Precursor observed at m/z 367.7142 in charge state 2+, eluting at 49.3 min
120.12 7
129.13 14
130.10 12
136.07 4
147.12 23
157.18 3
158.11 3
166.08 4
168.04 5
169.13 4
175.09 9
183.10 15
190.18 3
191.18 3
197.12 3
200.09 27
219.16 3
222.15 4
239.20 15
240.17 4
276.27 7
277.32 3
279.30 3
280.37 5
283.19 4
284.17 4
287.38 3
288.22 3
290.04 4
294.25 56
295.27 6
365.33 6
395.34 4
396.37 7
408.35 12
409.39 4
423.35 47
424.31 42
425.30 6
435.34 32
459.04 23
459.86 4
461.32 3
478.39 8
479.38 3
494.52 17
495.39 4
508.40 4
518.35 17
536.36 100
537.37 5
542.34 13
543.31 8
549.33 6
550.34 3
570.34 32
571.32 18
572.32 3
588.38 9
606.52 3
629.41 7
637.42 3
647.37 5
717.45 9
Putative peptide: QGALAFK
Match probability: 99%
Molecular formula: C34H55N9O9
Monoisotopic mass: 733.4123 Da
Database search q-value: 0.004
Source protein: Branched-chain amino acid aminotransferase (ilvE, Q6MMA2)
Species: Bdellovibrio bacteriovorus
Observed mass: 733.414 Da
Residues the ladder does not order: none
Interpreted peaks:
ion	m/z
immonium F	120.12
y_1-H2O	129.13
y_1	147.12
b_2-H2O	168.04
b_3-H2O	239.20
y_2-H2O	276.27
y_2	294.25
y_3	365.33
b_5-H2O	423.35
y_4-NH3	461.32
y_4	478.39
y_4+i	479.38
y_5	549.33
b_6-H2O	570.34
b_6	588.38
y_6	606.52

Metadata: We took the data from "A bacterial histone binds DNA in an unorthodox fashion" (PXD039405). Proteins were subjected to digestion with trypsin. For these spectra the fragmentation method was CID. The fragment scans are low resolution (about ±0.5 m/z).